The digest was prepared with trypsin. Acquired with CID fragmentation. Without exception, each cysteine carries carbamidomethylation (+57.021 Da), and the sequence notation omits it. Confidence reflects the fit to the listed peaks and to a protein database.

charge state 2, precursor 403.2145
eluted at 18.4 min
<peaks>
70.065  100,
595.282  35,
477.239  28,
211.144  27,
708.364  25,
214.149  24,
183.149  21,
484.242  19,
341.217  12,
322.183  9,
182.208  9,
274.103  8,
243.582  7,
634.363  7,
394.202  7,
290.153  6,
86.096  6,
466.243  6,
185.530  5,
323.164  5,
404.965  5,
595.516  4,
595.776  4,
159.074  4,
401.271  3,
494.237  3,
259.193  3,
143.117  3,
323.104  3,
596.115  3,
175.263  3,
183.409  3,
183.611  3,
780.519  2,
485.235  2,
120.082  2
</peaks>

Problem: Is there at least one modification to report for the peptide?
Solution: No, there is none to report.

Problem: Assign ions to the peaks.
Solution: 322.183 y2, 494.237 y4, 595.282 y5, 708.364 y6, 211.144 b2, 484.242 b5, 183.149 a2, 394.202 p-H2O++, 274.103 internal TGD, 70.065 Imm-P, 86.096 Imm-L/I, 120.082 Imm-F

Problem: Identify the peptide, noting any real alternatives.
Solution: PLTGDFR [0.90]

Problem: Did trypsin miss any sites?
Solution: No missed cleavages.